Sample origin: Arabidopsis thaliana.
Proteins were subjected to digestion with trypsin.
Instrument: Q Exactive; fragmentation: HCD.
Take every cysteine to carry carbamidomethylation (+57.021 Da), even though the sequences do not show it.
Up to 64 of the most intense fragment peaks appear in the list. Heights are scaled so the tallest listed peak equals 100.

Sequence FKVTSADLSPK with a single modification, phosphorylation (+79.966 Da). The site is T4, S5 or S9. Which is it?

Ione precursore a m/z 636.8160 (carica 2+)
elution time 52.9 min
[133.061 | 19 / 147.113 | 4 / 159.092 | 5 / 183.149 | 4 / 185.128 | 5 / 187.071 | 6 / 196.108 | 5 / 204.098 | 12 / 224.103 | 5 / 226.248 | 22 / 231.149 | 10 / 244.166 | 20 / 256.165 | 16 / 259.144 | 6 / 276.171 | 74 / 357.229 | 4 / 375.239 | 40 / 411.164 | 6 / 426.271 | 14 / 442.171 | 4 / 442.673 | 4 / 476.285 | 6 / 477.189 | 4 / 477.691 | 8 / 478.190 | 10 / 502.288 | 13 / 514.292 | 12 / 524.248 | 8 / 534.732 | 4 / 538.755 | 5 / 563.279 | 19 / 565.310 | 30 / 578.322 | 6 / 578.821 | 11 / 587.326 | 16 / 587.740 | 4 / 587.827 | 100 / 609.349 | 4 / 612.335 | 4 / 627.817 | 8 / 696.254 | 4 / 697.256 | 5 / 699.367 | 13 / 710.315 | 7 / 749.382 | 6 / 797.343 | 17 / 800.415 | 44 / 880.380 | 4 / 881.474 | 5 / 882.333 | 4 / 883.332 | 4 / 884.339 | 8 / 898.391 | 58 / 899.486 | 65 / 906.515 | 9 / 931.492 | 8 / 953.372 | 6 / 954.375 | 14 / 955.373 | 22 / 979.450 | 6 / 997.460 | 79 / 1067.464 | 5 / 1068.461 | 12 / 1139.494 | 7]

It is on S9, making the peptide FKVTSADLS[Phospho]PK. y3 at 411.164, y4 at 524.248 and y6 at 710.315 will fit S9 but will not fit S5. y4 at 524.248, y6 at 710.315 and y7 at 797.343: consistent with S9, not with T4.

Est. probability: 99%
Identified fragments: 147.113 -> y1, 244.166 -> y2, 411.164 -> y3, 524.248 -> y4, 710.315 -> y6, 797.343 -> y7, 898.391 -> y8, 997.460 -> y9, 563.279 -> y10 2+, 276.171 -> b2, 375.239 -> b3, 476.285 -> b4, 749.382 -> b7, 426.271 -> y4-H3PO4, 612.335 -> y6-H3PO4, 699.367 -> y7-H3PO4, 800.415 -> y8-H3PO4, 880.380 -> y8-H2O, 899.486 -> y9-H3PO4, 979.450 -> y9-H2O, 514.292 -> y10-H3PO4 2+, 259.144 -> b2-NH3, 357.229 -> b3-H2O, 931.492 -> b9-H3PO4, 587.827 -> prec-H3PO4 2+, 187.071 -> internal-AD